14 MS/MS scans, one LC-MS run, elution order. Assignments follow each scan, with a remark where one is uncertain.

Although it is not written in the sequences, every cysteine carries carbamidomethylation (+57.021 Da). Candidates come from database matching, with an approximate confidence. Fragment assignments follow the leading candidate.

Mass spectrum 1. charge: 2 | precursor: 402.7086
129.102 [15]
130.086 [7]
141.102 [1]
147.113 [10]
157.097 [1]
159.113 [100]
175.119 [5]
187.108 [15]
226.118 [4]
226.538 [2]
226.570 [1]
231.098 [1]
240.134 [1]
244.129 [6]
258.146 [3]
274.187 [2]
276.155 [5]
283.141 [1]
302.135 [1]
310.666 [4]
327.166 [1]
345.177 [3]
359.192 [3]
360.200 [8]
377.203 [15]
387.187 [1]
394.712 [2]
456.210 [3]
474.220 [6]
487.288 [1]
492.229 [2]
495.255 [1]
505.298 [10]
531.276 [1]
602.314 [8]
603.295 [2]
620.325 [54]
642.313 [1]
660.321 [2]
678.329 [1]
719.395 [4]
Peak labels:
147.11 → y1
276.16 → y2
531.28 → y5
359.19 → y7^2+
187.11 → b2
129.10 → y1-H2O
130.09 → y1-NH3
258.15 → y2-H2O
159.11 → a2
Leading candidate: SVSSPAEK (75%) or none of these (25%)

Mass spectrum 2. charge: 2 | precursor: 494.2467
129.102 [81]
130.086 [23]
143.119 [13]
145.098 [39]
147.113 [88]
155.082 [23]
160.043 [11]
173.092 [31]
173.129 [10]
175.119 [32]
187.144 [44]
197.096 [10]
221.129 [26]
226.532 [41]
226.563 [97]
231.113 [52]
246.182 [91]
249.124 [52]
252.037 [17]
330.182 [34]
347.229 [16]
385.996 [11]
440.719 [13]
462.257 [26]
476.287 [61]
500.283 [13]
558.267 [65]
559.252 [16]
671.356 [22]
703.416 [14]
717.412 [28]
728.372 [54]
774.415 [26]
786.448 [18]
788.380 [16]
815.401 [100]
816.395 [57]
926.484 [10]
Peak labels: no ion series assigned
Leading candidate: unidentified

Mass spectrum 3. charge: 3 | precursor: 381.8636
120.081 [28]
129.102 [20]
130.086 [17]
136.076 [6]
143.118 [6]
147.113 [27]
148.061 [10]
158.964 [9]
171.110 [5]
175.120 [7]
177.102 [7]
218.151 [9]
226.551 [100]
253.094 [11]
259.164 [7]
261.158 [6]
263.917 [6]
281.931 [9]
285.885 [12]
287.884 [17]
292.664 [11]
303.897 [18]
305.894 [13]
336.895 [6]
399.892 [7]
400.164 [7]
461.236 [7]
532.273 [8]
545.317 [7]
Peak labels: no ion series assigned
Leading candidate: no reliable match

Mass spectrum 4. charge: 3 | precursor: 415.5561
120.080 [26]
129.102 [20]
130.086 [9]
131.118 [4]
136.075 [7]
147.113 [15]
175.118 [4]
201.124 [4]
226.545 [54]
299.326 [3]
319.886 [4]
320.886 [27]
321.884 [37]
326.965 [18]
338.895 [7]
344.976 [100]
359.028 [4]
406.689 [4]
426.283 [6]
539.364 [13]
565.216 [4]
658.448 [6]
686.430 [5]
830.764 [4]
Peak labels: no ion series assigned
Leading candidate: no reliable match

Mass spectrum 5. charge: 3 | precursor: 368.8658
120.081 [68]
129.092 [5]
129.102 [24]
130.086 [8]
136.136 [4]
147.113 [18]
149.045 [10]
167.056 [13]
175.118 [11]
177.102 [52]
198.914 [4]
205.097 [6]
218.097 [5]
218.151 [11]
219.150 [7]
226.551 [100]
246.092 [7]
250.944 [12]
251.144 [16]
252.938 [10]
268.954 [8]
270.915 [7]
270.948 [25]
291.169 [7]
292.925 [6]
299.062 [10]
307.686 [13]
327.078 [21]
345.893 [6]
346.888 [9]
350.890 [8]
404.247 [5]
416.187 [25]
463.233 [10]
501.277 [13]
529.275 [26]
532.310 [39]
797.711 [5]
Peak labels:
147.11 → y1
218.15 → y2
463.23 → y4
416.19 → b4
529.28 → b5
129.10 → y1-H2O
130.09 → y1-NH3
501.28 → a5
Leading candidate: SGRDLINMAK (95%)
Modifications: none; Molecular formula: C45H81N15O15S; Mass error: -0.1 ppm; Share of listed intensity explained: 21%; Bond coverage: 5 of 9; Order not fixed by the main ion series: S1-D4, N7-M8

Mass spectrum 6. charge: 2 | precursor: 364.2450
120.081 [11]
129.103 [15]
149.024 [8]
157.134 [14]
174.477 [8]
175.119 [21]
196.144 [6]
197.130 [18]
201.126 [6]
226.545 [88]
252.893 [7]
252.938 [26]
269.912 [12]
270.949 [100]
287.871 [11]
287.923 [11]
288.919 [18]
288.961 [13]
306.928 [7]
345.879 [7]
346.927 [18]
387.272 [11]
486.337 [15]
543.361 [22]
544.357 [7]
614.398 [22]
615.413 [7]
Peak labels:
175.12 → y1
387.27 → y3
486.34 → y4
543.36 → y5
614.40 → y6
157.13 → a2
Leading candidate: IAGVLVR (95%)
Modifications: none; Molecular formula: C33H62N10O8; Mass error: +0.3 ppm; Share of listed intensity explained: 21%; Bond coverage: 5 of 6; Order not fixed by the main ion series: L5-V6

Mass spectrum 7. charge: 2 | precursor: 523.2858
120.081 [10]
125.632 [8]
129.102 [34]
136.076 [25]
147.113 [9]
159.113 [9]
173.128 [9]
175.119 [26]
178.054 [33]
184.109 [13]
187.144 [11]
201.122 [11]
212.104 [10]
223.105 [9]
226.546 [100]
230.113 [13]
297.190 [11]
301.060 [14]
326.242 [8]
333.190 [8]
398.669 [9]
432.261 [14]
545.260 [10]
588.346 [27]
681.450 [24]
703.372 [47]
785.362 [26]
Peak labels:
175.12 → y1
333.19 → y3
432.26 → y4
588.35 → y6
703.37 → y7
230.11 → b3
212.10 → b3-H2O
Leading candidate: AGTIDGVVTGR (95%)
Modifications: none; Molecular formula: C43H76N14O16; Mass error: +0.6 ppm; Share of listed intensity explained: 27%; Bond coverage: 6 of 10; Order not fixed by the main ion series: A1-T3, G6-V7, T9-G10

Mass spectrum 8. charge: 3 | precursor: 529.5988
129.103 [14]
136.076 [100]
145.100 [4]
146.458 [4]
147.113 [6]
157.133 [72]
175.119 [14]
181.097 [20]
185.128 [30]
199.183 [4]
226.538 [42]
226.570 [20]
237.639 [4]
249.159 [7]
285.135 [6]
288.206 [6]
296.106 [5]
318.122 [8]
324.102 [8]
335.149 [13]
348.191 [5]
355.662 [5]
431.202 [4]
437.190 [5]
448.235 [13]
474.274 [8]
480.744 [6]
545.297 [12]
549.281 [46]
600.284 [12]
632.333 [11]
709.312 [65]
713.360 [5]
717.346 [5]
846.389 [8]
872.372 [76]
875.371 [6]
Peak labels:
147.11 → y1
448.24 → y4
545.30 → y5
285.14 → b2
600.28 → b5
713.36 → b6
129.10 → y1-H2O
Leading candidate: HFESVLQSNPATEK (90%)
Modifications: none; Molecular formula: C69H107N19O24; Mass error: +0.6 ppm; Share of listed intensity explained: 10%; Bond coverage: 6 of 13; Order not fixed by the main ion series: H1-F2, E3-V5, Q7-N9, A11-E13
Likely interfering peptide: ALYCTICR, charge 2, m/z 528.75; its peaks: y1 175.12, b2 185.13, y2 335.15, b3 348.19, y4 549.28, y5 709.31, y6 872.37

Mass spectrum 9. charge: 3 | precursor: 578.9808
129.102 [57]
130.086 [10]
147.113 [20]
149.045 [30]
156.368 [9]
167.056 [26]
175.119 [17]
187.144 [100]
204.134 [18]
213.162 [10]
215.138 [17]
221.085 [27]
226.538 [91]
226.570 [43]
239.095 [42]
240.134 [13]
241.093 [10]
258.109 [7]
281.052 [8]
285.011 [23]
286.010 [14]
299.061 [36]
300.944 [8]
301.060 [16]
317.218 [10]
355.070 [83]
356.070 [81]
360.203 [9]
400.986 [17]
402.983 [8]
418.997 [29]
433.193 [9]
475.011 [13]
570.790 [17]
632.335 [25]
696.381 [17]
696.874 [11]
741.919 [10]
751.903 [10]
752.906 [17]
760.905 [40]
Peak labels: no ion series assigned
Leading candidate: unknown

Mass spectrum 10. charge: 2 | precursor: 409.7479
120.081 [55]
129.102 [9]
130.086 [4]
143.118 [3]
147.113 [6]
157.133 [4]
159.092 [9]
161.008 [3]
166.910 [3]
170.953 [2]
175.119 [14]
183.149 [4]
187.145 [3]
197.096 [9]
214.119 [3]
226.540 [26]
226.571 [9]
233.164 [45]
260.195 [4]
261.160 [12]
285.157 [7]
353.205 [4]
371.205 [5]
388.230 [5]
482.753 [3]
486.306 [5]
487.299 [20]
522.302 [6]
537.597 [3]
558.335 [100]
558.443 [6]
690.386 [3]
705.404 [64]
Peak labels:
175.12 → y1
388.23 → y3
487.30 → y4
558.34 → y5
705.40 → y6
353.21 → y6^2+
261.16 → b2
371.21 → y3-NH3
233.16 → a2
214.12 → int(VN)
285.16 → int(AVN)
120.08 → imm F
Leading candidate: IFAVNVR (85%) or none of these (15%)
Modifications: none; Molecular formula: C38H63N11O9; Mass error: +0.3 ppm; Share of listed intensity explained: 73%; Bond coverage: 5 of 6; Order not fixed by the main ion series: N5-V6

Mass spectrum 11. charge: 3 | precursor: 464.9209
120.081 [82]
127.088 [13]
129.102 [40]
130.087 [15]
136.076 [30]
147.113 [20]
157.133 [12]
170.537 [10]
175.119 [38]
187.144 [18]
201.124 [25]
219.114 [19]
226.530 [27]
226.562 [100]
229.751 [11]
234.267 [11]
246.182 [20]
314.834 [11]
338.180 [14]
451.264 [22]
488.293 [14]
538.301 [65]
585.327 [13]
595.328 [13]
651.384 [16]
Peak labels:
175.12 → y1
338.18 → y2
451.26 → y3
538.30 → y4
651.38 → y5
595.33 → b5-H2O
136.08 → imm Y
Leading candidate: EKLQNELSLYR (95%)
Modifications: none; Molecular formula: C61H101N17O20; Mass error: -0.0 ppm; Share of listed intensity explained: 30%; Bond coverage: 5 of 10; Order not fixed by the main ion series: E1-E6

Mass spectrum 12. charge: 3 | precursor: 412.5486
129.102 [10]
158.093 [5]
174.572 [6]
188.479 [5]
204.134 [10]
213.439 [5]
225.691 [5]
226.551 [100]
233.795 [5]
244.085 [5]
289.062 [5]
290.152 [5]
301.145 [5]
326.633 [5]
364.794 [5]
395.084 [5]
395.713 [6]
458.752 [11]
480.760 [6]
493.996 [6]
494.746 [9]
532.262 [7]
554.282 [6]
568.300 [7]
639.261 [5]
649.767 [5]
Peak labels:
204.13 → y2
554.28 → y9^2+
129.10 → y1-H2O
Leading candidate: KYYTVYDVGK (55%) or none of these (45%)

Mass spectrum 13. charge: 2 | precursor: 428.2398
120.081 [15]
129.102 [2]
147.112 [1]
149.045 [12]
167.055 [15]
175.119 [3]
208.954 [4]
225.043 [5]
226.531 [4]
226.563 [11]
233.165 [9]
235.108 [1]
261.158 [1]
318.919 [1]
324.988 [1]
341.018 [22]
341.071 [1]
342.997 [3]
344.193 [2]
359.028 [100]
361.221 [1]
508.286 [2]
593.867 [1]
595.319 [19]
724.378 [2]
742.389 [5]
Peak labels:
175.12 → y1
361.22 → y3
508.29 → y4
595.32 → y5
742.39 → y6
261.16 → b2
344.19 → y3-NH3
724.38 → y6-H2O
233.17 → a2
120.08 → imm F
Leading candidate: LFSFSVR (90%)
Modifications: none; Molecular formula: C41H62N10O10; Mass error: +0.0 ppm; Share of listed intensity explained: 25%; Bond coverage: 5 of 6; Order not fixed by the main ion series: S5-V6

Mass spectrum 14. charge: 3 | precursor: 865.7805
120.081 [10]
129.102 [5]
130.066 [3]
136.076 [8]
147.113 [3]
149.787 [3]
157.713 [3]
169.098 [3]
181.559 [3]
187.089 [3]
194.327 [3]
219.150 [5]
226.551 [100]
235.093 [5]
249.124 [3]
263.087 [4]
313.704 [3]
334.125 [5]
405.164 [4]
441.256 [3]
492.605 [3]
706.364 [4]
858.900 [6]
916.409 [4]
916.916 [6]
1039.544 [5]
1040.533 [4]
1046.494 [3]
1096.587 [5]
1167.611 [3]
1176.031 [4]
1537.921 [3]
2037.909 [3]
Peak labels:
147.11 → y1
441.26 → y3
1039.54 → y19^2+
263.09 → b2
334.13 → b3
405.16 → b4
129.10 → y1-H2O
235.09 → a2
120.08 → imm F
Leading candidate: MMAAINSAGEVSRPLPISDTLFFK (90%)
Modifications: none; Molecular formula: C116H187N29O34S2; Mass error: -1.5 ppm; Share of listed intensity explained: 19%; Bond coverage: 6 of 23; Order not fixed by the main ion series: N6-L21

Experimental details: Taxonomy: Fomitopsis pinicola. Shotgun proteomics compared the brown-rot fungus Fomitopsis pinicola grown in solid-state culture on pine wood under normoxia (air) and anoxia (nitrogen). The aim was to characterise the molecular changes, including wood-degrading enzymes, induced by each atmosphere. Proteins run briefly into SDS-PAGE, excised as a single band, trypsin digested; peptides analysed by LC-MS/MS on an Orbitrap (Q-Exactive HF / Exploris 480). Proteolytic enzyme: trypsin. Spectra were acquired on Orbitrap Exploris 480.